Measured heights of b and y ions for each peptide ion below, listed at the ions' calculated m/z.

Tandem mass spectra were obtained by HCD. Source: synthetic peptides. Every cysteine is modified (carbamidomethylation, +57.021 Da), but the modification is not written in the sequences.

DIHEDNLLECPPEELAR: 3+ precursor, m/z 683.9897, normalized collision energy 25
BEGIN PEAKS
    175.119: 35 (y1)
    229.118: 36 (b2)
    246.156: 16 (y2)
    357.693: 53 (y6++)
    359.240: 16 (y3)
    406.219: 999 (y7++)
    419.190: 60 (b7++)
    475.733: 105 (b8++)
    486.234: 289 (y8++)
    488.283: 21 (y4)
    495.220: 21 (b4)
    540.254: 119 (b9++)
    550.756: 27 (y9++)
    610.247: 16 (b5)
    617.325: 12 (y5)
    620.269: 25 (b10++)
    714.378: 255 (y6)
    724.290: 118 (b6)
    811.431: 916 (y7)
    837.374: 501 (b7)
    950.458: 224 (b8)
    971.461: 212 (y8)
    1079.500: 300 (b9)
    1100.504: 154 (y9)
    1239.531: 105 (b10)
END PEAKS

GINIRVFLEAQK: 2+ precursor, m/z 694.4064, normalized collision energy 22
BEGIN PEAKS
    147.113: 541 (y1)
    275.171: 153 (y2)
    285.156: 76 (b3)
    346.208: 533 (y3)
    475.251: 128 (y4)
    521.806: 91 (b9++)
    557.324: 173 (b10++)
    588.335: 82 (y5)
    621.354: 107 (b11++)
    653.409: 93 (b6)
    665.896: 999 (y11++)
    800.478: 160 (b7)
    913.562: 170 (b8)
    1042.604: 511 (b9)
    1113.641: 299 (b10)
    1241.700: 404 (b11)
END PEAKS

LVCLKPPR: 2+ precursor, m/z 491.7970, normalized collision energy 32
BEGIN PEAKS
    175.119: 99 (y1)
    213.160: 183 (b2)
    249.163: 10 (y4++)
    272.172: 31 (y2)
    305.705: 7 (y5++)
    356.215: 5 (b6++)
    369.224: 776 (y3)
    373.190: 389 (b3)
    385.721: 999 (y6++)
    435.255: 351 (y7++)
    486.274: 43 (b4)
    497.319: 386 (y4)
    610.404: 352 (y5)
    614.369: 14 (b5)
    711.422: 9 (b6)
    770.434: 752 (y6)
    869.503: 34 (y7)
END PEAKS

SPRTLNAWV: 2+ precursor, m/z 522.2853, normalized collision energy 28
BEGIN PEAKS
    118.086: 86 (y1)
    304.166: 118 (y2)
    335.188: 33 (b6++)
    341.193: 13 (b3)
    370.706: 59 (b7++)
    375.203: 6 (y3)
    442.241: 8 (b4)
    463.746: 82 (b8++)
    555.325: 42 (b5)
    669.368: 164 (b6)
    703.377: 3 (y6)
    740.405: 999 (b7)
    926.484: 181 (b8)
END PEAKS

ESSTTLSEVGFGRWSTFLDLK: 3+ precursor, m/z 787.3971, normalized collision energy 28
BEGIN PEAKS
    147.113: 142 (y1)
    217.082: 119 (b2)
    260.197: 370 (y2)
    375.224: 69 (y3)
    611.833: 96 (y10++)
    713.878: 287 (y12++)
    736.424: 61 (y6)
    763.412: 249 (y13++)
    827.933: 228 (y14++)
    871.449: 999 (y15++)
    927.991: 669 (y16++)
    978.515: 440 (y17++)
    1029.039: 147 (y18++)
    1072.555: 163 (y19++)
    1116.071: 34 (y20++)
    1165.636: 33 (y9)
END PEAKS